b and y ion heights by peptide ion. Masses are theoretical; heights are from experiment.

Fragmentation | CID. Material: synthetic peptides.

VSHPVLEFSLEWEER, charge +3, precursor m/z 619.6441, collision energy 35
1. 175.119, 300 "y1"
2. 260.648, 100 "b5(2+)"
3. 304.162, 4799 "y2"
4. 310.145, 900 "y4(2+)"
5. 317.190, 100 "b6(2+)"
6. 324.167, 300 "b3"
7. 374.667, 700 "y5(2+)"
8. 381.711, 600 "b7(2+)"
9. 421.219, 200 "b4"
10. 431.209, 1999 "y6(2+)"
11. 433.204, 4599 "y3"
12. 455.245, 1300 "b8(2+)"
13. 474.725, 1400 "y7(2+)"
14. 498.761, 2900 "b9(2+)"
15. 520.288, 500 "b5"
16. 548.259, 2400 "y8(2+)"
17. 555.303, 8398 "b10(2+)"
18. 612.780, 300 "y9(2+)"
19. 633.372, 700 "b6"
20. 669.322, 300 "y10(2+)"
21. 712.864, 5097 "b12(2+)"
22. 718.856, 300 "y11(2+)"
23. 748.326, 9999 "y5"
24. 762.414, 2300 "b7"
25. 767.383, 4399 "y12(2+)"
26. 777.385, 3899 "b13(2+)"
27. 835.912, 200 "y13(2+)"
28. 841.907, 2600 "b14(2+)"
29. 861.410, 1999 "y6"
30. 879.428, 200 "y14(2+)"
31. 909.483, 1500 "b8"
32. 948.442, 1200 "y7"
33. 996.515, 1999 "b9"
34. 1095.510, 200 "y8"
35. 1109.599, 800 "b10"
36. 1238.642, 700 "b11"

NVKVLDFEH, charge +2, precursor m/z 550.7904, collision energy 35
1. 156.077, 769 "y1"
2. 214.119, 1099 "b2"
3. 285.119, 659 "y2"
4. 342.214, 989 "b3"
5. 408.734, 220 "b7(2+)"
6. 432.188, 6703 "y3"
7. 441.282, 3186 "b4"
8. 444.235, 9999 "y7(2+)"
9. 473.256, 549 "b8(2+)"
10. 493.769, 1758 "y8(2+)"
11. 660.299, 7582 "y5"
12. 669.393, 6371 "b6"
13. 759.367, 9999 "y6"
14. 816.461, 659 "b7"
15. 887.462, 7143 "y7"
16. 945.504, 4284 "b8"
17. 986.531, 110 "y8"

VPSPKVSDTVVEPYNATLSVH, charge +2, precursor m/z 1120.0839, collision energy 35
1. 342.177, 400 "y3"
2. 455.261, 400 "y4"
3. 509.308, 300 "b5"
4. 556.309, 300 "y5"
5. 608.377, 700 "b6"
6. 615.312, 100 "y11(2+)"
7. 627.346, 500 "y6"
8. 695.409, 200 "b7"
9. 715.370, 100 "y13(2+)"
10. 741.389, 600 "y7"
11. 749.893, 100 "b14(2+)"
12. 772.883, 300 "y14(2+)"
13. 810.436, 3501 "b8"
14. 842.433, 400 "b16(2+)"
15. 865.933, 300 "y16(2+)"
16. 892.957, 600 "b17(2+)"
17. 904.452, 500 "y8"
18. 911.483, 1200 "b9"
19. 929.981, 500 "y17(2+)"
20. 949.499, 400 "b18(2+)"
21. 978.507, 4599 "y18(2+)"
22. 993.015, 1200 "b19(2+)"
23. 1001.505, 9999 "y9"
24. 1010.552, 4399 "b10"
25. 1022.023, 2900 "y19(2+)"
26. 1042.549, 3100 "b20(2+)"
27. 1070.550, 1700 "y20(2+)"
28. 1109.620, 2600 "b11"
29. 1130.548, 1600 "y10"
30. 1229.616, 3701 "y11"
31. 1238.663, 8900 "b12"
32. 1328.684, 1100 "y12"
33. 1335.715, 100 "b13"
34. 1429.732, 3100 "y13"
35. 1498.779, 600 "b14"
36. 1544.759, 600 "y14"
37. 1612.822, 600 "b15"
38. 1631.791, 2099 "y15"
39. 1683.859, 700 "b16"
40. 1730.859, 600 "y16"
41. 1784.906, 700 "b17"
42. 1858.954, 200 "y17"
43. 1897.991, 900 "b18"
44. 1985.023, 300 "b19"